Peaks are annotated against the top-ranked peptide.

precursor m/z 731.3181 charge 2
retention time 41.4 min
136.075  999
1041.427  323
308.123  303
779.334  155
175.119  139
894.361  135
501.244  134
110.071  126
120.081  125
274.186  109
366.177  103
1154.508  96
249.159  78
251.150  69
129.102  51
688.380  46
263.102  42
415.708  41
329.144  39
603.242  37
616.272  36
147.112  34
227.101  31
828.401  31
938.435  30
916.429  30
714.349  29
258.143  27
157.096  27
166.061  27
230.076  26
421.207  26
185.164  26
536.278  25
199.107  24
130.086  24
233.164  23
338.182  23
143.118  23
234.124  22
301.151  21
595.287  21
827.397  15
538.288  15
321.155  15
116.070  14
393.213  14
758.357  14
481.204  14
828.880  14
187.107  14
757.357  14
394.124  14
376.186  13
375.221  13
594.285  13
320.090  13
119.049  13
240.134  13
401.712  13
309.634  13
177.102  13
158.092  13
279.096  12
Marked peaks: F immonium at 120.081; Y immonium at 136.075; y1-NH3+ at 158.092; y1+ at 175.119; int FD at 263.102; int DY at 279.096; b3+ at 308.123; y2-NH3+ at 321.155; y2+ at 338.182; int IFD at 376.186; a4+ at 393.213; int DYD at 394.124; b4+ at 421.207; y3+ at 501.244; y4+ at 616.272; y5+ at 779.334; y6+ at 894.361; y7+ at 1041.427; y8+ at 1154.508
Peptide call: SGYIFDYDYYR (secure, 99%)
PTMs: none; Theoretical neutral mass: 1460.6248 Da; Precursor error: -2.2 ppm; Intensity explained: 65%; Protein: RNA-binding protein Raly (RALY, Q9UKM9); Location: 110-120; Order taken from the database: S1-Y3

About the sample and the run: Species: Homo sapiens. Conditions of this sample: run type: fraction series; strain: HCCLM3; material: cells; health: hepatocellular carcinoma; method: Q Exactive, data-dependent LC-MS/MS. Fragmented by HCD.